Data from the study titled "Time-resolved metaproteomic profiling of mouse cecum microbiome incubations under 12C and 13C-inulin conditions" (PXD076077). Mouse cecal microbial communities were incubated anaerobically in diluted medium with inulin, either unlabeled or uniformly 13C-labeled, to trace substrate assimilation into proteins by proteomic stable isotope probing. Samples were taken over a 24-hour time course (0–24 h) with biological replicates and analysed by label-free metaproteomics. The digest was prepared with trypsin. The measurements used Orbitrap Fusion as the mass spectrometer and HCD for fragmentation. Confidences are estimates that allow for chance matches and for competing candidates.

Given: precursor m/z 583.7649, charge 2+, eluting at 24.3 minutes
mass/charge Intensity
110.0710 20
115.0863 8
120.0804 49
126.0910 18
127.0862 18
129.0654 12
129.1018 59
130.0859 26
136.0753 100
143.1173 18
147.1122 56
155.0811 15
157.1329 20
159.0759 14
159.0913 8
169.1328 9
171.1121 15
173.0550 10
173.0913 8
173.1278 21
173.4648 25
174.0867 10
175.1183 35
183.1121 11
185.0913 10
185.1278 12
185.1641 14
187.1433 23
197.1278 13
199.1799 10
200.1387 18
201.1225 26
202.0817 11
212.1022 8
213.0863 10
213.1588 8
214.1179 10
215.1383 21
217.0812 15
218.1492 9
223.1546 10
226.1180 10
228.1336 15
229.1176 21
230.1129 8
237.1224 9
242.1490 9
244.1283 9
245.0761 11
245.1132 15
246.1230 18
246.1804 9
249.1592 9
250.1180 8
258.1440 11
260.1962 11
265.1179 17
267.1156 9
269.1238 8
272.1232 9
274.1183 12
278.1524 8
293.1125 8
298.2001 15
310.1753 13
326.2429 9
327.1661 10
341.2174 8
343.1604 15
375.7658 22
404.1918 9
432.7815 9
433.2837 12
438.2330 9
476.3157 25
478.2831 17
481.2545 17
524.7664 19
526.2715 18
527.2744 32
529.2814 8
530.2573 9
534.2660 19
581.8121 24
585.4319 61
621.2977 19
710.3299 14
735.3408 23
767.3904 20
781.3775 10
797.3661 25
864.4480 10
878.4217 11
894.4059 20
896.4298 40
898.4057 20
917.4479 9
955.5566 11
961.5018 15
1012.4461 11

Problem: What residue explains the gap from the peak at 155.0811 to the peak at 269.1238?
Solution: With a residue mass of 114.0429, asparagine (N) matches the gap of 114.0427.

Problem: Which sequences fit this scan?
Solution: GPNYNSPFDR
Estimated confidence: near certain, 99%

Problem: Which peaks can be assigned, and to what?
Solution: 175.1183 -> y1; 534.2660 -> y4; 621.2977 -> y5; 735.3408 -> y6; 898.4057 -> y7; 1012.4461 -> y8; 155.0811 -> b2; 269.1238 -> b3; 127.0862 -> a2; 120.0804 -> Imm-F; 136.0753 -> Imm-Y